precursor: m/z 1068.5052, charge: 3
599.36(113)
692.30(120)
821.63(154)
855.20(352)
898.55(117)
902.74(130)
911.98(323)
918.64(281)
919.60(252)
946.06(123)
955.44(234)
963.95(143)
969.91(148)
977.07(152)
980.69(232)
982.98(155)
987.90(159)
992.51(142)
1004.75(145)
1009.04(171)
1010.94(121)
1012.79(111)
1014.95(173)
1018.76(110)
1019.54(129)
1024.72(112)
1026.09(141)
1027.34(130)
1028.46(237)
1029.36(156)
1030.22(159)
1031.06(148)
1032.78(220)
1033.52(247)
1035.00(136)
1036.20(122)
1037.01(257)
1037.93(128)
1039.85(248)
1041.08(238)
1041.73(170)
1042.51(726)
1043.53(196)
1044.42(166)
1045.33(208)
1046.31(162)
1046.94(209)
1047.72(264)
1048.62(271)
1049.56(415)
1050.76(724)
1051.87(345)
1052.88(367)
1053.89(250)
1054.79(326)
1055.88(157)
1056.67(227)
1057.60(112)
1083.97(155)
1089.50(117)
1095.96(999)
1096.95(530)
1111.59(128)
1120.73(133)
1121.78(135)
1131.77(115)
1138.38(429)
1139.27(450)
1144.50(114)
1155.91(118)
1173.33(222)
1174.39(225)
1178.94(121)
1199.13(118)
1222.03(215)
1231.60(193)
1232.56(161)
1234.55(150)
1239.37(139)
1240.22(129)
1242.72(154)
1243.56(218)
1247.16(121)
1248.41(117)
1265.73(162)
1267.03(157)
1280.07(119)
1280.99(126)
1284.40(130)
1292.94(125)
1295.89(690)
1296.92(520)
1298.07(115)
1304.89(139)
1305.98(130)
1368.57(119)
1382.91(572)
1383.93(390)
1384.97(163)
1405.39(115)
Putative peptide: no confident match

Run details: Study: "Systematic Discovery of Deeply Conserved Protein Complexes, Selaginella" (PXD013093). Biological source: Selaginella moellendorffii. Conditions of this sample: run type: fraction series; material: green tissue; extract: native protein extract, size exclusion chromatography; fraction: SEC fraction 20. The proteins had been digested by trypsin. Run on Orbitrap Fusion Lumos. Fragment masses are of low resolution, good to about 0.5 m/z.